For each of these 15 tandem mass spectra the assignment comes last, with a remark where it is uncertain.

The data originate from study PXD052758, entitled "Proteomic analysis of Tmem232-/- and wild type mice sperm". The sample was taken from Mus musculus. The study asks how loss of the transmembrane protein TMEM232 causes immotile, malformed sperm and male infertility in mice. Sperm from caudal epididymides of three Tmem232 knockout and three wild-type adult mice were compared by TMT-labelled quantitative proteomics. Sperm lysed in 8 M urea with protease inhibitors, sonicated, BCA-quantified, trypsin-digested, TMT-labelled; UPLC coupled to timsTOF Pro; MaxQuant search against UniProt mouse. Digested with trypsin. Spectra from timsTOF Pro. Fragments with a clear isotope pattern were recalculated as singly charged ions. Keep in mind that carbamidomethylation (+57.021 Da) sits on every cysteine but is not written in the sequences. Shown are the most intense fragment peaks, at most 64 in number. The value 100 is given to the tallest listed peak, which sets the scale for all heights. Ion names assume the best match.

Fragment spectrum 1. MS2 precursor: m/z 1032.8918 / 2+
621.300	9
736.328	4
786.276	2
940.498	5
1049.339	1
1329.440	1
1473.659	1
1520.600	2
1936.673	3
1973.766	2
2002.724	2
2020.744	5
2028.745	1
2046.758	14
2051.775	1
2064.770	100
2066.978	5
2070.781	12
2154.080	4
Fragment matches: none made
Candidate peptides: none found

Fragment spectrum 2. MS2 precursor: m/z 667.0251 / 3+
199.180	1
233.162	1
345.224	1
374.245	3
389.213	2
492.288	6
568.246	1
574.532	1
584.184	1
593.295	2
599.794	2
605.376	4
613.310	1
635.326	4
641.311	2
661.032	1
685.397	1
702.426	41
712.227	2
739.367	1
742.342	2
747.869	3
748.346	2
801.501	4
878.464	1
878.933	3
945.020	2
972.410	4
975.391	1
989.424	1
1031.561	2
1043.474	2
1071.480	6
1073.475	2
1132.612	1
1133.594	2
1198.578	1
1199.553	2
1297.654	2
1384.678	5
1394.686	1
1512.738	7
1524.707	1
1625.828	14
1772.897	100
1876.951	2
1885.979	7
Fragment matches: none made
Candidate peptides: none found

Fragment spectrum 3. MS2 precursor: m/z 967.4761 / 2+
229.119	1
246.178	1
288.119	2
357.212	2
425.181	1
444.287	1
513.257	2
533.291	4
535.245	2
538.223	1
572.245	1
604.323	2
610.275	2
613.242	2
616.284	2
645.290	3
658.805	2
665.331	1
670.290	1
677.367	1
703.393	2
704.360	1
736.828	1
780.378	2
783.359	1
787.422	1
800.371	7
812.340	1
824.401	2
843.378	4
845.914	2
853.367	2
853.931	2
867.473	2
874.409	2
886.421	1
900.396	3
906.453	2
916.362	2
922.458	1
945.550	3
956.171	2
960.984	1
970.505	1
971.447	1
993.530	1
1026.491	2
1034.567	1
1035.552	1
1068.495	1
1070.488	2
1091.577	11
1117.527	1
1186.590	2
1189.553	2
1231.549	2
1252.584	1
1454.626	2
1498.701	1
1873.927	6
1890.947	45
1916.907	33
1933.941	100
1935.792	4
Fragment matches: none made
Candidate peptides: no peptide assigned

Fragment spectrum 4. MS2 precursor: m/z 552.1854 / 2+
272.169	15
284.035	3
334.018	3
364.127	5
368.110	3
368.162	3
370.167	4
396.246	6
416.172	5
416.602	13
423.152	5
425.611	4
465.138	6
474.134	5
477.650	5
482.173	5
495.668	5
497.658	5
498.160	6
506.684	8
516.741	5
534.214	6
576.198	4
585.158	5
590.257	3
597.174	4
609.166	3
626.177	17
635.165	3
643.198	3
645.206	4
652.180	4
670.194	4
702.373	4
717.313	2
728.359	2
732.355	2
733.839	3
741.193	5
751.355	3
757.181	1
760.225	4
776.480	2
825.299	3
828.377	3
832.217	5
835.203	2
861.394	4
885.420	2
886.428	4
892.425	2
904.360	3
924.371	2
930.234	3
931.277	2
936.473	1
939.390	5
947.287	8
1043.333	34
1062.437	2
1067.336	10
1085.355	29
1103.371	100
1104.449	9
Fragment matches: none made
Candidate peptides: unassigned

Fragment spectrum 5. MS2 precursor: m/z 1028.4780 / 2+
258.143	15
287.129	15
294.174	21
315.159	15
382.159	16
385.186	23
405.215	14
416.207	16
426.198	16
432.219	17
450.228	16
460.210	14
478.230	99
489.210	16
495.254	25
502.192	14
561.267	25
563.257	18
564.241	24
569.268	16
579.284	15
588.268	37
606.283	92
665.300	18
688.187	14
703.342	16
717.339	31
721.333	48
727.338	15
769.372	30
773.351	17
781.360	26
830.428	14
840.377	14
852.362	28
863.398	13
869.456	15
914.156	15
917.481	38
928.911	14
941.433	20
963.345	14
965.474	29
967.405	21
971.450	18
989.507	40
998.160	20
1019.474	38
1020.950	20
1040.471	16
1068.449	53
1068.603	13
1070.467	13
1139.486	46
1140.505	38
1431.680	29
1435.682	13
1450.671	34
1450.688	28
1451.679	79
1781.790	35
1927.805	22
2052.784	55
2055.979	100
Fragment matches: none made
Candidate peptides: none found

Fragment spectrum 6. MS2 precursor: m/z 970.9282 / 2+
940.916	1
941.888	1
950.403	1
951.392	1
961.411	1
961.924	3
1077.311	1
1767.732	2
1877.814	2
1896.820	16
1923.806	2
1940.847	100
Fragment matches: none made
Candidate peptides: unknown

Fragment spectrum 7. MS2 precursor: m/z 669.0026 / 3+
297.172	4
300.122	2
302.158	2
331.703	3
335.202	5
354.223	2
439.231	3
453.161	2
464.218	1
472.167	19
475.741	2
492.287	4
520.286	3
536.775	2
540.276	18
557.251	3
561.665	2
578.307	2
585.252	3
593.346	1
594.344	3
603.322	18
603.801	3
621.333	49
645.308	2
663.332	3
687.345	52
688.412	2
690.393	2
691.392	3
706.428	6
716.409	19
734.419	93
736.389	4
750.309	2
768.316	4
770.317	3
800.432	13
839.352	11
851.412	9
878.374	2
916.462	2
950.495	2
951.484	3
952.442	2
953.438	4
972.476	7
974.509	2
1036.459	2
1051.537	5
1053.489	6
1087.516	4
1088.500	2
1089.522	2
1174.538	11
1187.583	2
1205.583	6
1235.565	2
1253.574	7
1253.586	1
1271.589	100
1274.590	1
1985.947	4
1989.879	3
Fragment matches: none made
Candidate peptides: no peptide assigned

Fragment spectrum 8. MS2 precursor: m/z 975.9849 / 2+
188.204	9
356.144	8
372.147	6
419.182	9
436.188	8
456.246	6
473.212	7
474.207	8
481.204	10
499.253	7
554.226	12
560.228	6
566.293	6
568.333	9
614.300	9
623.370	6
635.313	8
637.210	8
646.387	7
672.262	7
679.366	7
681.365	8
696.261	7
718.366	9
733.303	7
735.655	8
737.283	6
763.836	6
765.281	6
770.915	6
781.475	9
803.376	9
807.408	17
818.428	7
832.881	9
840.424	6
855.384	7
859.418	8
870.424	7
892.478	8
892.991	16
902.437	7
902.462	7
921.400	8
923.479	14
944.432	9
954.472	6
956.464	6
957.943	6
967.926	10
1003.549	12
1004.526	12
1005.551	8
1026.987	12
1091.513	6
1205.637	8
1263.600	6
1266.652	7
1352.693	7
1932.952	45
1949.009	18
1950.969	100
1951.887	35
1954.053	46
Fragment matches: none made
Candidate peptides: none found

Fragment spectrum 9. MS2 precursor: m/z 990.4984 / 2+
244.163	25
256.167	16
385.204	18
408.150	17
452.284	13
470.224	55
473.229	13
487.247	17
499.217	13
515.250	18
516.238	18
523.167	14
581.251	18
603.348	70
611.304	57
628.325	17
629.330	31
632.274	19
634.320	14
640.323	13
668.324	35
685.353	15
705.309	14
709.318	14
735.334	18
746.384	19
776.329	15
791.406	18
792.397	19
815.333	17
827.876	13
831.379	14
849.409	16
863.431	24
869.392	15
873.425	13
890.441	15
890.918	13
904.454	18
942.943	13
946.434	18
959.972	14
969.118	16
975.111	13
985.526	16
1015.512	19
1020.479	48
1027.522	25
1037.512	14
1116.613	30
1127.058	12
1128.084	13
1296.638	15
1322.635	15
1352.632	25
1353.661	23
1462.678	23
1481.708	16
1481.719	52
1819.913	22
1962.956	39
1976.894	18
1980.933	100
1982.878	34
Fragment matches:
- 244.16: y2
- 603.35: y5
- 904.45: y7
- 1352.63: y11
- 515.25: b5
- 628.33: b6
- 685.35: b7
- 611.30: b6-NH3
- 668.32: b7-NH3
- 831.38: b8-NH3
- 487.25: a5
Candidate peptides:
  LATDNIGYIDWDPYVPK (prob. 55%)
  something unlisted (prob. 45%)

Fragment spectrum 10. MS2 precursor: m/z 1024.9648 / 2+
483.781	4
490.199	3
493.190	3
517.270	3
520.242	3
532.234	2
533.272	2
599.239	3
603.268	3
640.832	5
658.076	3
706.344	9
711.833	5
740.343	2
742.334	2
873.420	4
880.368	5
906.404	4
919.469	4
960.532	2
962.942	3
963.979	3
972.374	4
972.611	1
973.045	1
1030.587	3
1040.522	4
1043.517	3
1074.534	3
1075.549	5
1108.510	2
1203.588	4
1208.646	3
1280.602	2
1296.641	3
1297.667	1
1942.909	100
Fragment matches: none made
Candidate peptides: not identified

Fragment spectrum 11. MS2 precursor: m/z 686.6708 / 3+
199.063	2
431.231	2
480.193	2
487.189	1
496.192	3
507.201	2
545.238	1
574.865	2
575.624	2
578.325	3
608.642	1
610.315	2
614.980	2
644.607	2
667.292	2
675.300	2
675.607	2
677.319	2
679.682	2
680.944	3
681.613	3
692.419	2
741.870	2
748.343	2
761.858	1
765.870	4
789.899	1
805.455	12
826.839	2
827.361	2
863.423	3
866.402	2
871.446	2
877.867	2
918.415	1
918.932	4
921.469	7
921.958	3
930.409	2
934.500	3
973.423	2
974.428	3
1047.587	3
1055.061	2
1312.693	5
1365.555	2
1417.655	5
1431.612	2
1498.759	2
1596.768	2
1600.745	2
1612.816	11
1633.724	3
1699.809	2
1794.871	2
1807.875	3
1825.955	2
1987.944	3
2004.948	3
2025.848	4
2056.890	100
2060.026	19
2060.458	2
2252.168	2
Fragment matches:
- 805.46: y7
- 934.50: y8
- 1047.59: y9
- 1612.82: b14
Candidate peptides:
  EGETQHTVEIEVIFDGVR (prob. 60%)
  something unlisted (prob. 40%)

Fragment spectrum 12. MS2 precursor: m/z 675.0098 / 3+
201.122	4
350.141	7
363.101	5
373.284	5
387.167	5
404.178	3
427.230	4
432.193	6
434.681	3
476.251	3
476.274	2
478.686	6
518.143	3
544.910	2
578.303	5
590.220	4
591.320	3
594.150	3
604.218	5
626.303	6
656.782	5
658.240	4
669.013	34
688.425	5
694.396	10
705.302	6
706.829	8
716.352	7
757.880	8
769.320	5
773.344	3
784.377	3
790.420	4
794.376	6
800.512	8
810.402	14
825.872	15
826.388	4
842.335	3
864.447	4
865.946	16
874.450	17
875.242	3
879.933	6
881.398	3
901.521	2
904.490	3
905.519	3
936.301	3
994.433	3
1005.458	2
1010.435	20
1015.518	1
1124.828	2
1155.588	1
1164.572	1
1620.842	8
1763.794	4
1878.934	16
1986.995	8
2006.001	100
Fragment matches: none made
Candidate peptides: no reliable match

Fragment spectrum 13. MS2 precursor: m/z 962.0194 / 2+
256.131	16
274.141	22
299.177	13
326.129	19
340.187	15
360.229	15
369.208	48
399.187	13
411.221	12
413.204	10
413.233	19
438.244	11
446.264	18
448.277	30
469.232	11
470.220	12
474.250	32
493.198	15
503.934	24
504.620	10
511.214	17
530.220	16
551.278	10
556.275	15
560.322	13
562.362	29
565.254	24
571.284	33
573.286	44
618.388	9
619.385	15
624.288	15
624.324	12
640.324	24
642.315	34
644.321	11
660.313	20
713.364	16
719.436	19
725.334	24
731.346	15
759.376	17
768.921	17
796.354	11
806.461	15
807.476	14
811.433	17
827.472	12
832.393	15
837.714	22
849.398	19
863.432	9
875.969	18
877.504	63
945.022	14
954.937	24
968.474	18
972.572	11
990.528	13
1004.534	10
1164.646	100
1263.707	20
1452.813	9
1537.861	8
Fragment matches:
- 448.28: y4
- 618.39: y6
- 719.44: y7
- 806.46: y8
- 877.50: y9
- 1164.65: y12
- 1263.71: y13
- 274.14: b3
- 474.25: b5
- 972.57: y10-H2O
- 256.13: b3-H2O
- 369.21: b4-H2O
- 642.32: b7-NH3
- 446.26: a5
Candidate peptides:
  ATTLSNAVSSLASTGLSLTK at M+1 (prob. 90%)
Formula: C81H144N22O31

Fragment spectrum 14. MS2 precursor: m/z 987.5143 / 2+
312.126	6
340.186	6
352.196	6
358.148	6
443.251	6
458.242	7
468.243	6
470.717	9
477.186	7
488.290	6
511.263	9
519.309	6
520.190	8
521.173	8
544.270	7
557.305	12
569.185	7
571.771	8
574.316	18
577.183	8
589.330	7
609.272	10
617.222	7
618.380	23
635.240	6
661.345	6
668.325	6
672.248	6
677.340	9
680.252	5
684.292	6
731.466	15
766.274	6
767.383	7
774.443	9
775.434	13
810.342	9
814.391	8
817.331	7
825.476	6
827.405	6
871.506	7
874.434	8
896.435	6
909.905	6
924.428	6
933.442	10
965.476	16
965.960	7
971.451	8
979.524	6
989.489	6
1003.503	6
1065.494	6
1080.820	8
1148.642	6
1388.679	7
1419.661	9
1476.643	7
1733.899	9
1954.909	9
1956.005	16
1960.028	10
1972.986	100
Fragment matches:
- 574.32: y5
- 774.44: y7
- 352.20: b3-H2O
- 810.34: b7-NH3
Candidate peptides:
  QIQDNNNIFLSLGLQEK (prob. 60%)
  something unlisted (prob. 40%)

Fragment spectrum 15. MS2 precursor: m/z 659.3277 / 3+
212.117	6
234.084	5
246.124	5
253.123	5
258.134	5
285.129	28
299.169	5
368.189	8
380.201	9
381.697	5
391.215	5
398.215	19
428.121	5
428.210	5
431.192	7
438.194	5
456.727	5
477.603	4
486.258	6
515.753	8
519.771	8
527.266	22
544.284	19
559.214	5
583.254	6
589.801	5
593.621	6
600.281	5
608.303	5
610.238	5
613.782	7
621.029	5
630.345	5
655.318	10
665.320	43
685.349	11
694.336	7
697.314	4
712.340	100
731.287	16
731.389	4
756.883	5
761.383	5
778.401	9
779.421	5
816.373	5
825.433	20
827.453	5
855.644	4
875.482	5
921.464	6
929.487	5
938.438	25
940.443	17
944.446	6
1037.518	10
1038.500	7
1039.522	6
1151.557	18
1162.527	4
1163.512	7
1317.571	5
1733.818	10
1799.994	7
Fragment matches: none made
Candidate peptides: none found